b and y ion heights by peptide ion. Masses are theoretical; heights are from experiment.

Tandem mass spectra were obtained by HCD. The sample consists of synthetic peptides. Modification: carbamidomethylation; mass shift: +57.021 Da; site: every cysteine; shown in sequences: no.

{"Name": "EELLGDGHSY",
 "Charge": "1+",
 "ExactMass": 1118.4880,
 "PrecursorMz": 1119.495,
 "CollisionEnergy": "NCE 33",
 "data": [[259.092, 46, "b2"], [269.113, 7, "y2"], [372.177, 39, "b3"], [406.172, 80, "y3"], [463.194, 62, "y4"], [485.261, 4, "b4"], [542.282, 5, "b5"], [578.221, 35, "y5"], [635.242, 100, "y6"], [657.309, 4, "b6"], [714.330, 10, "b7"], [748.326, 46, "y7"], [851.389, 66, "b8"], [861.410, 30, "y8"], [938.421, 49, "b9"], [990.453, 6, "y9"]]}

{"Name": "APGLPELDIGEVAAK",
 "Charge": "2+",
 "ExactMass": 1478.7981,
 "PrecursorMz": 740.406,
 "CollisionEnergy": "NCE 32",
 "data": [[147.113, 3, "y1"], [169.097, 8, "b2"], [218.150, 4, "y2"], [226.119, 41, "b3"], [289.187, 5, "y3"], [339.203, 27, "b4"], [388.255, 6, "y4"], [517.298, 2, "y5"], [571.309, 24, "y11 2+"], [574.320, 10, "y6"], [627.851, 2, "y12 2+"], [687.404, 10, "y7"], [704.888, 9, "y14 2+"], [793.409, 1, "b8"], [802.430, 8, "y8"], [906.493, 2, "b9"], [915.515, 10, "y9"], [1044.557, 6, "y10"], [1092.557, 4, "b11"], [1141.610, 100, "y11"], [1191.626, 2, "b12"], [1254.694, 1, "y12"], [1311.715, 8, "y13"]]}

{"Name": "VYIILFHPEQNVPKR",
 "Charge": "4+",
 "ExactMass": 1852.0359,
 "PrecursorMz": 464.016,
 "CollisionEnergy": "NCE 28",
 "data": [[175.119, 5, "y1"], [200.637, 2, "y3 2+"], [263.139, 31, "b2"], [323.182, 1, "y8 3+"], [368.868, 5, "y9 3+"], [371.222, 1, "y6 2+"], [376.223, 3, "b3"], [400.267, 23, "y3"], [417.891, 6, "y10 3+"], [455.586, 19, "y11 3+"], [484.270, 29, "y8 2+"], [493.281, 36, "y12 3+"], [499.335, 2, "y4"], [530.975, 34, "y13 3+"], [552.799, 29, "y9 2+"], [585.330, 6, "y14 3+"], [613.378, 3, "y5"], [626.333, 27, "y10 2+"], [682.875, 100, "y11 2+"], [739.417, 73, "y12 2+"], [741.437, 3, "y6"], [795.959, 5, "y13 2+"], [870.479, 2, "y7"], [967.532, 24, "y8"], [1104.591, 1, "y9"]]}

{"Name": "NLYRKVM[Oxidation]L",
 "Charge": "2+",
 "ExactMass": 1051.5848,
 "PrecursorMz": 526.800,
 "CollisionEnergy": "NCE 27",
 "data": [[132.102, 7, "y1"], [228.134, 35, "b2"], [279.137, 58, "y2"], [378.206, 18, "y3"], [387.735, 18, "b6 2+"], [413.236, 30, "y6 2+"], [461.252, 46, "b7 2+"], [469.778, 25, "y7 2+"], [506.301, 9, "y4"], [662.402, 23, "y5"], [675.394, 31, "b5"], [774.462, 73, "b6"], [825.465, 100, "y6"]]}

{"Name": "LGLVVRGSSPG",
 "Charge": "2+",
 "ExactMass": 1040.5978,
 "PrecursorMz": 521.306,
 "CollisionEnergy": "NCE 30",
 "data": [[171.113, 18, "b2"], [173.092, 100, "y2"], [260.124, 11, "y3"], [284.197, 29, "b3"], [383.265, 5, "b4"], [436.253, 3, "y9 2+"], [560.279, 13, "y6"], [638.435, 5, "b6"], [659.347, 55, "y7"], [758.416, 47, "y8"], [782.488, 11, "b8"], [869.520, 61, "b9"], [871.500, 16, "y9"], [928.521, 37, "y10"]]}

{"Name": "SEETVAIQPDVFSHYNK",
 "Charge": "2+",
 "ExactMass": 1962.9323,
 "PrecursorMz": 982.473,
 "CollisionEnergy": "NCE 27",
 "data": [[147.113, 1, "y1"], [217.082, 17, "b2"], [261.156, 5, "y2"], [346.124, 14, "b3"], [424.219, 7, "y3"], [447.172, 22, "b4"], [546.241, 14, "b5"], [561.278, 10, "y4"], [617.278, 33, "b6"], [648.310, 12, "y5"], [709.857, 5, "y12 2+"], [730.362, 12, "b7"], [759.391, 3, "y13 2+"], [795.378, 13, "y6"], [809.915, 3, "y14 2+"], [858.420, 4, "b8"], [874.436, 3, "y15 2+"], [894.447, 8, "y7"], [1009.474, 4, "y8"], [1106.526, 100, "y9"], [1234.585, 30, "y10"], [1347.669, 31, "y11"], [1418.706, 43, "y12"], [1517.775, 7, "y13"], [1618.822, 3, "y14"]]}

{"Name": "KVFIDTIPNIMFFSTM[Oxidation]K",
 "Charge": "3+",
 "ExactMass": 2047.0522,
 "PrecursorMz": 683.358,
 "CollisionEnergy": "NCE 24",
 "data": [[147.113, 4, "y1"], [294.148, 3, "y2"], [388.686, 7, "y6 2+"], [395.196, 6, "y3"], [454.206, 14, "y7 2+"], [457.771, 2, "b8 2+"], [482.228, 17, "y4"], [488.323, 4, "b4"], [510.748, 3, "y8 2+"], [514.792, 8, "b9 2+"], [571.334, 27, "b10 2+"], [603.350, 4, "b5"], [616.296, 100, "y10 2+"], [629.296, 40, "y5"], [636.855, 5, "b11 2+"], [704.398, 21, "b6"], [710.389, 4, "b12 2+"], [776.365, 70, "y6"], [783.923, 2, "b13 2+"], [817.482, 79, "b7"], [837.417, 2, "y14 2+"], [907.405, 55, "y7"], [1020.489, 9, "y8"], [1028.578, 42, "b9"], [1134.532, 4, "y9"], [1141.662, 23, "b10"], [1231.585, 14, "y10"], [1272.702, 5, "b11"]]}

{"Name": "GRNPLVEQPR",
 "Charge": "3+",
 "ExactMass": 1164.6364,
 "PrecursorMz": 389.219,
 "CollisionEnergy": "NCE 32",
 "data": [[175.119, 7, "y1"], [213.116, 2, "b4 2+"], [214.130, 6, "b2"], [272.172, 14, "y2"], [328.173, 100, "b3"], [400.230, 14, "y3"], [425.226, 5, "b4"], [529.273, 35, "y4"], [538.310, 20, "b5"], [628.341, 50, "y5"], [637.378, 3, "b6"]]}

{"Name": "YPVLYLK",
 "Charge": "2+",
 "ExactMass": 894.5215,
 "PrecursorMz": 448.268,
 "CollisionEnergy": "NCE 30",
 "data": [[147.113, 16, "y1"], [260.197, 14, "y2"], [261.123, 9, "b2"], [360.192, 4, "b3"], [366.736, 100, "y6 2+"], [423.260, 18, "y3"], [473.276, 21, "b4"], [536.344, 42, "y4"], [635.413, 42, "y5"], [732.465, 57, "y6"]]}

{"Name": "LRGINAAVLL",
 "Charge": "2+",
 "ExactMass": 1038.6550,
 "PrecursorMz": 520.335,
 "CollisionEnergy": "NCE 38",
 "data": [[132.102, 10, "y1"], [245.186, 26, "y2"], [270.192, 3, "b2"], [313.193, 5, "b6 2+"], [348.711, 2, "b7 2+"], [440.298, 1, "b4"], [554.341, 6, "b5"], [625.378, 35, "b6"], [696.415, 100, "b7"], [795.484, 77, "b8"], [908.568, 7, "b9"]]}